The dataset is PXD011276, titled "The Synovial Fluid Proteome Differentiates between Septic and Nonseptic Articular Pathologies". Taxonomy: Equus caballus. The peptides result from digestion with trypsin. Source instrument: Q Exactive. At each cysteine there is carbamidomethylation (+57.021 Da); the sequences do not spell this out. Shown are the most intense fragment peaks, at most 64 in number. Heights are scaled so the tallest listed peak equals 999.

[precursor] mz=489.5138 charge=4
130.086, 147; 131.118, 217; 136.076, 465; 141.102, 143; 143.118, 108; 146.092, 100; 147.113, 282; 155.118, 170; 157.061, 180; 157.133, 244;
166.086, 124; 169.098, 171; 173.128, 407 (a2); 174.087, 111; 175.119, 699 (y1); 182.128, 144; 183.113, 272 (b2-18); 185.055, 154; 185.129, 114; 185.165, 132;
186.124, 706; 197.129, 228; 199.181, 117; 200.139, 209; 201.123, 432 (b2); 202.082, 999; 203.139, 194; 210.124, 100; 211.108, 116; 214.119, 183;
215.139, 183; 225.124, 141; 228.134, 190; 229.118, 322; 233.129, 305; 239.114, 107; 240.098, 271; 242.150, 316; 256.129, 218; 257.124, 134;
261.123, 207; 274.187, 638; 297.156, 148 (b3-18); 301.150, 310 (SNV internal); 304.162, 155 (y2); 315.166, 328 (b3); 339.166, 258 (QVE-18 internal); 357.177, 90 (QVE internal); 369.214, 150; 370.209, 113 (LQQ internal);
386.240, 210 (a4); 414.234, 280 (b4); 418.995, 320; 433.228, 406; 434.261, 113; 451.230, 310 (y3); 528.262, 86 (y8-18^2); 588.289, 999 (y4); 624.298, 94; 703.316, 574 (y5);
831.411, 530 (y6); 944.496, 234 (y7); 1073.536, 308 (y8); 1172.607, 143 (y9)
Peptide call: LSNVLQQVEIKDHFER, confident
Mods: none
Elemental formula: C86H139N25O27
Protein's organism: Equus caballus
Measured neutral mass: 1954.026 Da
Stretches of unproven order: L1-S2, L5-Q7